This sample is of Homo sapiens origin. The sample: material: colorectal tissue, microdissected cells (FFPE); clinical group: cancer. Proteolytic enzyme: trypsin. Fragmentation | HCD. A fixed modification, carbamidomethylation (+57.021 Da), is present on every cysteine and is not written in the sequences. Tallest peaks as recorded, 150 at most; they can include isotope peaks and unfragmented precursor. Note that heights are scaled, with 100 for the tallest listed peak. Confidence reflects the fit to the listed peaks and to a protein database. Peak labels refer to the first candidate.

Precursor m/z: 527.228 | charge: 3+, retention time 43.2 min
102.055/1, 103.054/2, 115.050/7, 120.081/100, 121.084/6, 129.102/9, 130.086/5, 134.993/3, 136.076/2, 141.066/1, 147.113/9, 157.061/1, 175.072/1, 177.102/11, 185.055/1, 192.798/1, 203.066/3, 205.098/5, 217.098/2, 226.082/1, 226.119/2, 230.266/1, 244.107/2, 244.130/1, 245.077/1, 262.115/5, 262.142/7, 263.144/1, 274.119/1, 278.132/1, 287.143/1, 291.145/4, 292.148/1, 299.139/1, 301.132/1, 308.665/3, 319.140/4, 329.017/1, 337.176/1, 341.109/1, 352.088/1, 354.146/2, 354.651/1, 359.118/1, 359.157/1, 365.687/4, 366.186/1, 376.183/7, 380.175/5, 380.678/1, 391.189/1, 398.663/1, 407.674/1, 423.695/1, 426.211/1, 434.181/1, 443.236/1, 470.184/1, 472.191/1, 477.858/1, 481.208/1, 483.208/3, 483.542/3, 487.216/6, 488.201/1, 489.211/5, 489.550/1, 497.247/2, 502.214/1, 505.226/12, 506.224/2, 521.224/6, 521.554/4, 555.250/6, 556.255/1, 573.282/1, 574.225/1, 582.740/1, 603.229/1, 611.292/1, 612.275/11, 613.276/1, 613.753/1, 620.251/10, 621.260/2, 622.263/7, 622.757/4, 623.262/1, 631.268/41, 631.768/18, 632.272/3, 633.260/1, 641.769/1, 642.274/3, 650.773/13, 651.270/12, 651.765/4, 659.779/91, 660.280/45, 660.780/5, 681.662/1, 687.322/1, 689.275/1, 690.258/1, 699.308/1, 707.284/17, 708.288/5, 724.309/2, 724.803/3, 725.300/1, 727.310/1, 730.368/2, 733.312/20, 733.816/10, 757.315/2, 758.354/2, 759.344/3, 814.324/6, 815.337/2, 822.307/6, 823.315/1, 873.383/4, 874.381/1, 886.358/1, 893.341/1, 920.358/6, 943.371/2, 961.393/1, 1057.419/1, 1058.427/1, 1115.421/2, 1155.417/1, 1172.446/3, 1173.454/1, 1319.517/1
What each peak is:
y1: 147.11
y2: 262.14
y3: 376.18
y4: 505.23
y5: 620.25
y6: 707.28
y6²⁺: 354.15
y7: 822.31
y8: 893.34
y10²⁺: 582.74
y11²⁺: 631.27
y13²⁺: 733.31
y13³⁺: 489.21
b2: 115.05
b3: 262.12
b4: 319.14
b7: 687.32
b8: 758.35
b9: 873.38
y1-H2O: 129.10
y1-NH3: 130.09
y2-H2O: 244.13
y3-NH3: 359.16
y4-H2O: 487.22
y4-NH3: 488.20
y5-NH3: 603.23
y6-H2O: 689.28
y6-NH3: 690.26
y10-NH3²⁺: 574.23
y11-H2O²⁺: 622.26
y13-H2O²⁺: 724.31
y13-NH3²⁺: 724.80
b3-H2O: 244.11
b4-H2O: 301.13
b11-NH3: 1058.43
a4: 291.15
a8: 730.37
prec-H2O³⁺: 521.22
int. DS-CO: 175.07
int. GF-CO: 177.10
int. DS-H2O: 185.06
int. DS: 203.07
int. GF: 205.10
int. DE: 245.08
int. DEN-H2O: 341.11
int. DEN: 359.12
int. GPRD: 426.21
int. PRDAD: 555.25
imm(E): 102.06
imm(F): 120.08
imm(F)+i: 121.08
y2+i: 263.14
a4+i: 292.15
y6²⁺+i: 354.65
y13³⁺+i: 489.55
y4+i: 506.22
prec-H2O³⁺+i: 521.55
int. PRDAD+i: 556.26
y5+i: 621.26
y11²⁺+i: 631.77
y11²⁺+2i: 632.27
y6+i: 708.29
y13-NH3²⁺+i: 725.30
y13²⁺+i: 733.82
y7+i: 823.32
b9+i: 874.38
Rank 1: GGFGPRDADSDENDK (prob. 99%)
PTMs: none | Molecular formula: C63H94N20O28 | Bond coverage: 12 of 14 | Protein: Pumilio homolog 1 (PUM1, Q14671) | Residues: 238-252 | Measured neutral mass: 1578.662 Da